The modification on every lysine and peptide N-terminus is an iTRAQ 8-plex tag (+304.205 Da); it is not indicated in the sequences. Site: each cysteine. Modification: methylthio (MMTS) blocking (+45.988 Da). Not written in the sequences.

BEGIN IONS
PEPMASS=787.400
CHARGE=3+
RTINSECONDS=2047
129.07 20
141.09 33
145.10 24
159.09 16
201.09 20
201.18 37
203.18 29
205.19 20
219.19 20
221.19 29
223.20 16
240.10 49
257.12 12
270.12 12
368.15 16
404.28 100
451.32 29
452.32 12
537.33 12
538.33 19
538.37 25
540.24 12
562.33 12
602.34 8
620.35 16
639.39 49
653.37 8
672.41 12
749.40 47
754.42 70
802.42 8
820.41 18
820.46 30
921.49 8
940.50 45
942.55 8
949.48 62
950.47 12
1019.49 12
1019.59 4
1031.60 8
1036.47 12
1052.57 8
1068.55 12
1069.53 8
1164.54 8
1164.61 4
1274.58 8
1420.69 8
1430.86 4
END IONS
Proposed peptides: {"VSEEAESQQQWDTSK": "near certain, 99%"}
Calculated monoisotopic mass: 2359.1753 Da; Matched intensity: 46%; Bonds covered: 9 of 14; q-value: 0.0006; From protein: Spectrin beta chain, non-erythrocytic 1 (SPTBN1, Q01082); Position in protein: 2109-2123; Protein's organism: Homo sapiens; Observed mass: 2359.178 Da
Fragment matches:
mz,ion
159.09,W immonium
201.09,int. EA
404.28,b1
451.32,y1
602.34,b3-H2O
620.35,b3
639.39,y3
749.40,b4
754.42,y4
802.42,b5-H2O
940.50,y5
949.48,b6
1068.55,y6
1420.69,b10

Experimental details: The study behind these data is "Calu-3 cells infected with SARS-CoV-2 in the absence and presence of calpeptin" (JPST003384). Species: Homo sapiens. Sample conditions: strain: Calu-3; material: cells. The proteins had been digested by trypsin. Analysis was carried out on TripleTOF 5600.